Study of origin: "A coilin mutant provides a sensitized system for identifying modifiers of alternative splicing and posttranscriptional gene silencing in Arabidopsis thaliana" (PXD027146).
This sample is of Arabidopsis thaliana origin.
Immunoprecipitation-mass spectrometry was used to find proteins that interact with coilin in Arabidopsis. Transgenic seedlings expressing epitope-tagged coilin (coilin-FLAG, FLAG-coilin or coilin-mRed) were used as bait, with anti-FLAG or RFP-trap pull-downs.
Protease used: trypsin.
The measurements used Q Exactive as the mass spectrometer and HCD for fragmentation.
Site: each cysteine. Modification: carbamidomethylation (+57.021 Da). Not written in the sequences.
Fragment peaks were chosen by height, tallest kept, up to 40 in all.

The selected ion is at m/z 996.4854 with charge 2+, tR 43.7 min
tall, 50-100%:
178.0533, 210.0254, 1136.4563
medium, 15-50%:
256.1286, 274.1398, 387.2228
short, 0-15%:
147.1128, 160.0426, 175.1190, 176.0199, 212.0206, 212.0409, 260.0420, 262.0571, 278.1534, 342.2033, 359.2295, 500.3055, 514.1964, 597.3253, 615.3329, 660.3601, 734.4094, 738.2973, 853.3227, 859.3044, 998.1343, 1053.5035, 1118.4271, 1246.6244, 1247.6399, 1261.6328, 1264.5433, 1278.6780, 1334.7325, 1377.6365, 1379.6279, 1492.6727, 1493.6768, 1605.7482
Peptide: SSVLIDIKPWDDETDMK
Reliability: 0.99
Modifications: none
Formula: C87H138N20O31S
Precursor error: +0.2 ppm
Share of listed intensity explained: 46%
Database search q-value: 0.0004
Measured neutral mass: 1990.956 Da
Peak assignments: 147.1128: y1, 256.1286: b3-H2O, 274.1398: b3, 278.1534: y2, 342.2033: internal LID, 359.2295: a4, 387.2228: b4, 500.3055: b5, 514.1964: internal PWDD, 597.3253: b6-H2O, 615.3329: b6, 738.2973: y6, 853.3227: y7, 1136.4563: y9, 1264.5433: y10, 1377.6365: y11, 1492.6727: y12, 1493.6768: y12 isotope, 1605.7482: y13